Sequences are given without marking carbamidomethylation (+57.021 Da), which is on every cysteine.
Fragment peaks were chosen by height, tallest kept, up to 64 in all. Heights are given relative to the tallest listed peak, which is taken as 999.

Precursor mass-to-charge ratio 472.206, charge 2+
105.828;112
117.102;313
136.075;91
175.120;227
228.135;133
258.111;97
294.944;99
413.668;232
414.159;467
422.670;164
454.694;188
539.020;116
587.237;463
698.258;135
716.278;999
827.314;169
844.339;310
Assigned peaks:
- y1, 175.120
- b2, 228.135
- int QE, 258.111
- y6-H2O(2+), 413.668
- y6-NH3(2+), 414.159
- y6(2+), 422.670
- y4, 587.237
- y5, 716.278
- y6-NH3, 827.314
- y6, 844.339
Candidate: VQECHDR
Est. probability: 98%
Formula: C36H58N14O14S; Explained intensity: 76%; Taxon: Saccharomyces cerevisiae; Observed mass: 942.397 Da; Cleavage: one end was not made by the enzyme

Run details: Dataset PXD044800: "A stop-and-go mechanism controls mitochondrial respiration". organism=Saccharomyces cerevisiae. The peptides result from digestion with trypsin. The instrument used was Orbitrap Exploris 480.